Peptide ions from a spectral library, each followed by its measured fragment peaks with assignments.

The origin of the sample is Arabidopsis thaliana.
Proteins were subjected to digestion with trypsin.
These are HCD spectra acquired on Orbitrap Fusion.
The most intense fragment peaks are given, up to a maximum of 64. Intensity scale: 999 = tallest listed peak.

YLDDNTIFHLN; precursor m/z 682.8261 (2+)
110.071 88 H immonium
119.049 22
120.080 74 F immonium
133.060 27 y(1)
136.075 999 Y immonium
177.102 68
181.629 46
201.123 36
205.097 46
223.155 29 int HL-CO
229.119 39 y(2)-NH3
246.144 39 y(2)
249.159 954 a(2)
251.150 113 int HL
257.140 42 int FH-CO
277.155 163 b(2)
285.135 146 int FH
344.145 21 int LDD
345.104 19 int DDN
345.153 26
366.174 24 y(3)-NH3
383.151 22
383.204 305 y(3)
392.181 55 b(3)
398.219 154 int IFH
428.142 45
433.173 30
446.151 53 int DDNT
457.248 20
499.266 27 int TIFH
507.207 29 b(4)
511.309 20
513.245 39 y(4)-NH3
530.272 214 y(4)
541.226 68
559.235 40
612.350 32
629.299 26
643.356 87 y(5)
688.294 26
706.301 28
726.395 28 y(6)-H2O
728.333 34
744.402 54 y(6)
798.344 20
815.367 50
825.346 21
826.334 19
841.424 61 y(7)-NH3
843.363 149
858.447 66 y(7)
889.409 168
928.452 30
938.448 29
939.417 21
956.446 184 y(8)-NH3
960.452 35
973.472 100 y(8)
1047.479 69
1053.469 20
1070.491 41 y(9)-H2O
1071.478 92 y(9)-NH3
1088.500 354 y(9)
1201.583 72 y(10)
Estimated probability: 99%